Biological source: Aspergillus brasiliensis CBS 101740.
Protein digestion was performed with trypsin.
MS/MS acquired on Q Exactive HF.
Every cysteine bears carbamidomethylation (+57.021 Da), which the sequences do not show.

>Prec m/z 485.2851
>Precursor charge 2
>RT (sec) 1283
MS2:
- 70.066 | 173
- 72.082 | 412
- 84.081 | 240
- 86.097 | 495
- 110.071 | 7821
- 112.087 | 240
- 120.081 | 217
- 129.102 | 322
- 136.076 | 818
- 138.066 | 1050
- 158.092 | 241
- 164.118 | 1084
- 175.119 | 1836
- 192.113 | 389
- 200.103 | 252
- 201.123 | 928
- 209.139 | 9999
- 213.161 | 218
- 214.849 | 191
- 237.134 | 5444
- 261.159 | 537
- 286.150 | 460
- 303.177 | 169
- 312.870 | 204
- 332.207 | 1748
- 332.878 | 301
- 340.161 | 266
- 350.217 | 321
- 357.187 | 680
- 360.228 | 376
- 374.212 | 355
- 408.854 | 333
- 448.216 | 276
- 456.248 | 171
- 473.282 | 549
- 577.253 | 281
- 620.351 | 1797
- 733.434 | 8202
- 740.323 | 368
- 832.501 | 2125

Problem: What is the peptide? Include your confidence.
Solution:
- HVLFVAQR, 99%

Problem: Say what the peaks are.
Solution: 175.119 = y1, 303.177 = y2, 374.212 = y3, 473.282 = y4, 620.351 = y5, 733.434 = y6, 832.501 = y7, 237.134 = b2, 350.217 = b3, 158.092 = y1-NH3, 286.150 = y2-NH3, 357.187 = y3-NH3, 332.207 = b3-H2O, 209.139 = a2, 200.103 = internal AQ, 213.161 = internal VL, 261.159 = internal LF, 360.228 = internal VLF, 72.082 = immonium V, 86.097 = immonium L/I, 110.071 = immonium H, 112.087 = immonium R-NH3, 120.081 = immonium F

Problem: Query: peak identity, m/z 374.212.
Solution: The peak at m/z 374.212 is y3: the last 3 residues (AQR), charge 1+.

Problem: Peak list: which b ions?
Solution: b2 and b3.